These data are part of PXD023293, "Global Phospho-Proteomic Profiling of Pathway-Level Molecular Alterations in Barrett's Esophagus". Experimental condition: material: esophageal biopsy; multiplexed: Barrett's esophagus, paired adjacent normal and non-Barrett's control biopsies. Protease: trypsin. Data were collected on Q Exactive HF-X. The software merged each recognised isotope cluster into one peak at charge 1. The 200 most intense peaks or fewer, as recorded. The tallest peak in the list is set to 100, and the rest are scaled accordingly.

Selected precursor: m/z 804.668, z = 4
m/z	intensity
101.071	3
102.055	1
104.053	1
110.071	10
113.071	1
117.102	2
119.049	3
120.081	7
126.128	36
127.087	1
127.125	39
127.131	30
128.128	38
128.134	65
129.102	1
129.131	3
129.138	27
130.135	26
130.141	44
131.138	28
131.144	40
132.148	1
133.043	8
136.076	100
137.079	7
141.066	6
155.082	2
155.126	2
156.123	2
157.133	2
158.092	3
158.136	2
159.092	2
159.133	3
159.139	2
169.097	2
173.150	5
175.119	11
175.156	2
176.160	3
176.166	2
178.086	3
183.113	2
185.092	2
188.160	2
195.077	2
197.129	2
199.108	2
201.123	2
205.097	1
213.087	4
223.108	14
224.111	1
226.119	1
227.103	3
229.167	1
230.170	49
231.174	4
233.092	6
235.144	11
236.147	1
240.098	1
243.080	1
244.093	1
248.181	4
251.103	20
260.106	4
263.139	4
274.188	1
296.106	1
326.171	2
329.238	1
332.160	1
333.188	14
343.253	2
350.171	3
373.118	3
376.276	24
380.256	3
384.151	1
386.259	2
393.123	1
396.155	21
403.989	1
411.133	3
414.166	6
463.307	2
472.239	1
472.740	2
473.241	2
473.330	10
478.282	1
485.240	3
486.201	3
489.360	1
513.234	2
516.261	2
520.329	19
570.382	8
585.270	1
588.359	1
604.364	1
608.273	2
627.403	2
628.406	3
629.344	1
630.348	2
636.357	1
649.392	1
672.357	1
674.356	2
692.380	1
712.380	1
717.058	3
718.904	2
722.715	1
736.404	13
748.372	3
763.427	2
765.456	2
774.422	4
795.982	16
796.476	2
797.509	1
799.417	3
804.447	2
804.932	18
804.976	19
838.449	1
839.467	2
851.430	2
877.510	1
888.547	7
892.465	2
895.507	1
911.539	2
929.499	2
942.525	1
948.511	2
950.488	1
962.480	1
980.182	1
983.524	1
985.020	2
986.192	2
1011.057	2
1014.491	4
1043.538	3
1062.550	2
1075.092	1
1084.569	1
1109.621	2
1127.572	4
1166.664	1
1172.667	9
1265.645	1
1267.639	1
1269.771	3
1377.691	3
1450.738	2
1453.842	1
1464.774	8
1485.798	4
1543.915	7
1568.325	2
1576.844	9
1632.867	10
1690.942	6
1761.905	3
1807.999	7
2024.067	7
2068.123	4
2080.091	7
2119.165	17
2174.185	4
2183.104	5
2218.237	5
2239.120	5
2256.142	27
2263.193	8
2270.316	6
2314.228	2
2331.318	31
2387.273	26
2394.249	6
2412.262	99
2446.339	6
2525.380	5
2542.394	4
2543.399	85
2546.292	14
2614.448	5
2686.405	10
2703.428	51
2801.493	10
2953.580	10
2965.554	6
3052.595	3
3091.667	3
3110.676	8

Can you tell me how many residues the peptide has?
21 residues in total.

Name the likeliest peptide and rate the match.
YSYVC(+57.02)PDLVK(+229.16)EFNK(+229.16)YDTDGSK(+229.16)
How sure: 99%
Close rivals: none in contention

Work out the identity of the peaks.
102.055 (imm(E)), 120.081 (imm(F)), 126.128 (reporter ion), 127.125 (reporter ion), 127.131 (reporter ion), 128.128 (reporter ion), 128.134 (reporter ion), 129.131 (reporter ion), 129.138 (reporter ion), 130.135 (reporter ion), 130.141 (reporter ion), 131.138 (reporter ion), 131.144 (reporter ion), 132.148 (reporter ion+i), 133.043 (imm(C(cam))), 136.076 (imm(Y)), 137.079 (imm(Y)+i), 185.092 (internal PD-28), 213.087 (internal PD), 223.108 (a2), 224.111 (a2+i), 230.170 (whole tag), 231.174 (whole tag+i), 233.092 (b2-18), 235.144 (internal YV-28), 236.147 (internal YV-28+i), 251.103 (b2), 260.106 (internal VC(+57.02)), 263.139 (internal YV), 326.171 (internal PDL), 332.160 (internal SYV-18), 350.171 (internal SYV), 373.118 (internal C(+57.02)PD), 376.276 (y1), 396.155 (b3-18), 414.166 (b3), 463.307 (y2), 485.240 (a4), 486.201 (internal C(+57.02)PDL), 513.234 (b4), 520.329 (y3), 636.357 (internal K(+229.16)YD), 736.404 (y5), 851.430 (y6), 911.539 (internal PDLVK(+229.16)E), 1014.491 (y7), 1109.621 (y13(2+)), 1485.798 (y9), 1632.867 (y10), 1761.905 (y11), 2119.165 (y12), 2218.237 (y13), 2331.318 (y14), 2446.339 (y15), 2525.380 (y16-18), 2543.399 (y16), 2686.405 (y17-17), 2703.428 (y17), 2965.554 (y19), 3052.595 (y20)

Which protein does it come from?
Actin-related protein 3 (ACTR3, P61158), residues 231 to 251.